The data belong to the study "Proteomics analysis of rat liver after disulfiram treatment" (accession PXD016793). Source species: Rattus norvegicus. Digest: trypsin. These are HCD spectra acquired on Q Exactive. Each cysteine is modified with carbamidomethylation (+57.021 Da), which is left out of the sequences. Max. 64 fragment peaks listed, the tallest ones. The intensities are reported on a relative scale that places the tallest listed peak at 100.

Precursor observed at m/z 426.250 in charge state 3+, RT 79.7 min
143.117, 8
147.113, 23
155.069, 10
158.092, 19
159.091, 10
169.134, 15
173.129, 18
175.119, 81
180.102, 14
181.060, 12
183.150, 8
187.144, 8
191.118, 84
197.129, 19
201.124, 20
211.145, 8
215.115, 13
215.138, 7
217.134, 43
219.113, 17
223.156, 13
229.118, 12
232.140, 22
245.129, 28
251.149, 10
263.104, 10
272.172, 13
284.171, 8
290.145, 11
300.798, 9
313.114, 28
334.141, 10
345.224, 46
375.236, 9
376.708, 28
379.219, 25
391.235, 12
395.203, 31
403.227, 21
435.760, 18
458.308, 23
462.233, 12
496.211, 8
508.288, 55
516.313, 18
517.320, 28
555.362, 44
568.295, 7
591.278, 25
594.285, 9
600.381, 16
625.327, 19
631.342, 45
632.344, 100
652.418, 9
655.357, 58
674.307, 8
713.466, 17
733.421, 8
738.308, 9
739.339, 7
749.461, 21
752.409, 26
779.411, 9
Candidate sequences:
- GGDGLKPPPIIGR (0.99)
Mods: none; Chemical formula: C57H97N17O16; Explained intensity: 22%; Bonds covered: 7 of 12; Species: Rattus norvegicus
Labelled peaks:
  158.092 y1-NH3
  175.119 y1
  215.115 y2-NH3
  232.140 y2
  345.224 y3
  375.236 y7++
  458.308 y4
  555.362 y5
  625.327 b7
  652.418 y6
  749.461 y7
Likely interfering peptide: VPFIYGR [z=2] - b2 197.129, y3 395.203, y4 508.288, y5 655.357, y6 752.409